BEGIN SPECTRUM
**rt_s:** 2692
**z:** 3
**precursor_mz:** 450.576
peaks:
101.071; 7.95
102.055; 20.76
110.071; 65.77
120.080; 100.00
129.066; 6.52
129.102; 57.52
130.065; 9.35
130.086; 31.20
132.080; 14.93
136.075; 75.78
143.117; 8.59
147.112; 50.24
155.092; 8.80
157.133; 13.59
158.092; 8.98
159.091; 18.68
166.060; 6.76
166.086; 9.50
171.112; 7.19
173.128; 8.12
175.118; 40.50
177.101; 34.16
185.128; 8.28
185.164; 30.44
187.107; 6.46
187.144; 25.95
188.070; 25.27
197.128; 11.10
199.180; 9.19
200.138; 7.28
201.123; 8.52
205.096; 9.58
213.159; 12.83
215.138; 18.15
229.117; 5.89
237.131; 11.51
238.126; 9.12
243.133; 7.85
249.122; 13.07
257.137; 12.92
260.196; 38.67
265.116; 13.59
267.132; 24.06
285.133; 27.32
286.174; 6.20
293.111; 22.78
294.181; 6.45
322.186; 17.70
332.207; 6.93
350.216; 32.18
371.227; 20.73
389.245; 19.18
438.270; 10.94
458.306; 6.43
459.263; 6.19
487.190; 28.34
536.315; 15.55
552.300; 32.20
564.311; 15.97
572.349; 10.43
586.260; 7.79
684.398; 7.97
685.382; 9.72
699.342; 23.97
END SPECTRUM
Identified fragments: 102.06 is imm E, 110.07 is imm H, 120.08 is imm F, 129.10 is y1-H2O+, 130.09 is y1-NH3+, 136.08 is imm Y, 147.11 is y1+, 185.16 is a2+, 213.16 is b2+, 215.14 is int EL-CO, 243.13 is int EL, 257.14 is int HF-CO, 260.20 is y2+, 265.12 is int YE-CO, 285.13 is int HF, 293.11 is int YE, 332.21 is b3-H2O+, 350.22 is b3+, 371.23 is y3-H2O+, 487.19 is int HFSD, 552.30 is y4+, 699.34 is b6+
Putative peptide: LVHFSDVYELK
Estimated confidence: 99%
Alternative assignments: n/a
Modified residues: none
Molecular formula: C64H96N14O18
Calculated monoisotopic mass: 1348.7027 Da
Bonds covered: 6 of 10
From protein: Uncharacterized protein (PTTT1_LOCUS40501, A0A8J9SCU7)
Location: 11-21

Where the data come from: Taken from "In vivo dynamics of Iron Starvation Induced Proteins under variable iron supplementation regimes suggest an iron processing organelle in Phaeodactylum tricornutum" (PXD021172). Sampled organism(s): Phaeodactylum tricornutum. The protease here was trypsin. Acquisition was done on Q Exactive Plus.